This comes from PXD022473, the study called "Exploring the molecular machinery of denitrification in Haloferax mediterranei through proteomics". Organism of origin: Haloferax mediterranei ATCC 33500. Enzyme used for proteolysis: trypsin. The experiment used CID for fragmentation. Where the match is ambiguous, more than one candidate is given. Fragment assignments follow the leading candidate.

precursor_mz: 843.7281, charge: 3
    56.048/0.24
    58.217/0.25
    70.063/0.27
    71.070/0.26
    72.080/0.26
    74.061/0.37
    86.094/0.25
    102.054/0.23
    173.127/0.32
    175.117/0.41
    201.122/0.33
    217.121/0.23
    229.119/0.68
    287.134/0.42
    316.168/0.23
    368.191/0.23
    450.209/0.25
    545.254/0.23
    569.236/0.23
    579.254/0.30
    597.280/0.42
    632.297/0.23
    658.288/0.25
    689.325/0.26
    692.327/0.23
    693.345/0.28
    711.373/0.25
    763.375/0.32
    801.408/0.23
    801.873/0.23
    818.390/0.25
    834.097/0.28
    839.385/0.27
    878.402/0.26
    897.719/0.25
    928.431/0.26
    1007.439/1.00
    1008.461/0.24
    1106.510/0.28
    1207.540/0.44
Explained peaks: [(175.117, "y1"), (450.209, "y3"), (579.254, "y4"), (692.327, "y5"), (763.375, "y6"), (878.402, "y7"), (1007.439, "y8"), (1106.510, "y9"), (1207.540, "y10"), (818.390, "y15++"), (229.119, "b2"), (545.254, "y9-NH3++"), (658.288, "b7-H2O"), (102.054, "a1"), (201.122, "a2"), (287.134, "int(TGQ)"), (72.080, "Imm-V"), (74.061, "Imm-T"), (86.094, "Imm-L/I")]
Peptide call: EVMGTSAFAAATGQTVEDALEM(+15.99)QR (0.90)
Modified residues: oxidation on M22
Molecular formula: C104H169N29O40S2
Calculated mass: 2528.1523 Da
Precursor mass error: +4.0 ppm
Share of listed intensity explained: 55%
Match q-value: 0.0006